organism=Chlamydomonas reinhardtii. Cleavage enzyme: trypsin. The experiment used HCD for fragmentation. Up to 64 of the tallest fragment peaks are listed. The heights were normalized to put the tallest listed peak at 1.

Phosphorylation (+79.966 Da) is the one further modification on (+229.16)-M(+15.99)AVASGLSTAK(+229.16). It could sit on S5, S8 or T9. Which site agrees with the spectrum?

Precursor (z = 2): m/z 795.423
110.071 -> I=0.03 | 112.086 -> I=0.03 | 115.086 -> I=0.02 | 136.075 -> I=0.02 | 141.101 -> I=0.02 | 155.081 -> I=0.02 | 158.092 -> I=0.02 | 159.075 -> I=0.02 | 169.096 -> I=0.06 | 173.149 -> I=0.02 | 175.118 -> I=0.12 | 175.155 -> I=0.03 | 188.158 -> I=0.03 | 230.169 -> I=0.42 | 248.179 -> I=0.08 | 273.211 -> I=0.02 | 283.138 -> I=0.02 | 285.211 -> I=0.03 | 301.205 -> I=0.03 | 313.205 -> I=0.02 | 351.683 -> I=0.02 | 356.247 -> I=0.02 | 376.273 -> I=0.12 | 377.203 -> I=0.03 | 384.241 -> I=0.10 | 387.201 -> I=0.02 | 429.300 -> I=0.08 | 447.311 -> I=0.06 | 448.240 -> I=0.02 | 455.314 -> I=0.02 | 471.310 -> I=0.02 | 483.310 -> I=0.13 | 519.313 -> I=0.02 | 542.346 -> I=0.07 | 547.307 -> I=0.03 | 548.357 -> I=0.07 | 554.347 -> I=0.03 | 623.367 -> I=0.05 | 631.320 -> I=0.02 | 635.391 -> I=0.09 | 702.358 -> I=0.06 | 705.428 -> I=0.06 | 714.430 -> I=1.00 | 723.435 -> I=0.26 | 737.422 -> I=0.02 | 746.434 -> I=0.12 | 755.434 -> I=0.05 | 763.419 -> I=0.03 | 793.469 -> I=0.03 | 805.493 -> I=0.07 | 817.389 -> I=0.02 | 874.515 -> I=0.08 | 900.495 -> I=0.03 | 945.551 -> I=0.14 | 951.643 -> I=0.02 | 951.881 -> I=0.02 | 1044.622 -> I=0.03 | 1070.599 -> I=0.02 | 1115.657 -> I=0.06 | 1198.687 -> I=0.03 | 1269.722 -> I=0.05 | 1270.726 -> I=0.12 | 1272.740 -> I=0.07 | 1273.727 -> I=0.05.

Looking at y(4) at 635.391 and y(6) at 805.493, the match is with S5, not with S8. The modification must be on S5, not on T9, to fit y(3) at 548.357, y(4) at 635.391 and y(6) at 805.493. The modification resides on S5; written in full, (+229.16)-M(+15.99)AVAS(+79.97)GLSTAK(+229.16).

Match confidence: near certain
Peak labels: y(1) = 376.273 | y(2) = 447.311 | y(3) = 548.357 | y(4) = 635.391 | y(6) = 805.493 | b(1) = 377.203 | b(2) = 448.240 | b(3) = 547.307 | y(2)-18 = 429.300 | y(7)-98 = 874.515 | y(8)-98 = 945.551 | y(9)-98 = 1044.622 | y(10)-98 = 1115.657 | b(2)-64 = 384.241 | b(3)-64 = 483.310 | b(4)-64 = 554.347 | a(3) = 519.313 | precursor-98^2+ = 746.434 | precursor-64^2+ = 763.419 | tag ion = 230.169